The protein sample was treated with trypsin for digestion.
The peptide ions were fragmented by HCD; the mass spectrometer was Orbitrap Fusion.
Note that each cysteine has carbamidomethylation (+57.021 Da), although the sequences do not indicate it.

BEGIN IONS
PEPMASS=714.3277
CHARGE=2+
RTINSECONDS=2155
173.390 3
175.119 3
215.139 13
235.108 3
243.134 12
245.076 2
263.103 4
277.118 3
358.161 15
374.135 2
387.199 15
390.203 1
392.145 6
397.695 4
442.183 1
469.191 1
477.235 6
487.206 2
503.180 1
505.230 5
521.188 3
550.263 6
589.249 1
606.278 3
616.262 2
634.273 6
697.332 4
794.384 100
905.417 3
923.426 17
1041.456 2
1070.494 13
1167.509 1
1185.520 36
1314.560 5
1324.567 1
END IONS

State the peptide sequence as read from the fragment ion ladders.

The precursor at m/z 714.3277, charge 2+, has a neutral mass of 1426.641 Da.

y-ion series, C-terminus onward, starting at 19.018 (water plus a proton):
y1 175.119: +156.101 = R
y3 387.199: +212.080 = maybe D + P; order not shown
y4 550.263: +163.064 = Y
y5 697.332: +147.069 = F
y6 794.384: +97.052 = P
y7 923.426: +129.042 = E
y8 1070.494: +147.068 = F
y9 1185.520: +115.026 = D
y10 1314.560: +129.040 = E
The gap from the last y ion to the whole peptide (MH+) is 113.09, which corresponds to L/I

Stepping through the b ions from the N-terminus, beginning from a proton (1.007):
b2 243.134: +242.127 = maybe E + L/I, or K + N; order not shown
b3 358.161: +115.027 = D
b4 505.230: +147.069 = F
b5 634.273: +129.043 = E
b(n) 1041.456: +407.183 = a gap, left open
Difference between MH+ less water and the last b ion: 368.18 = a gap, left open

Reading, N- to C-terminus: LEDFEPFY<gap 212.080>R (unresolved stretches are given as masses). L is written for L/I.

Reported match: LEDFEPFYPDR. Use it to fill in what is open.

PD accounts for the 212.080 gap (calc. 212.080).
Whole peptide: calculated 1426.640 Da, measured 1426.641.

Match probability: 99%
Interpreted peaks: y1 at 175.119 | a2 at 215.139 | int(DF-CO) at 235.108 | b2 at 243.134 | int(ED) at 245.076 | int(DF) at 263.103 | int(FE) at 277.118 | b3 at 358.161 | int(EDF-H2O) at 374.135 | y3 at 387.199 | int(EDF) at 392.145 | y6²⁺ at 397.695 | a4 at 477.235 | b4 at 505.230 | int(EDFE) at 521.188 | y4 at 550.263 | a5 at 606.278 | b5-H2O at 616.262 | b5 at 634.273 | y5 at 697.332 | y6 at 794.384 | y7-H2O at 905.417 | y7 at 923.426 | b8 at 1041.456 | y8 at 1070.494 | y9-H2O at 1167.509 | y9 at 1185.520 | y10 at 1314.560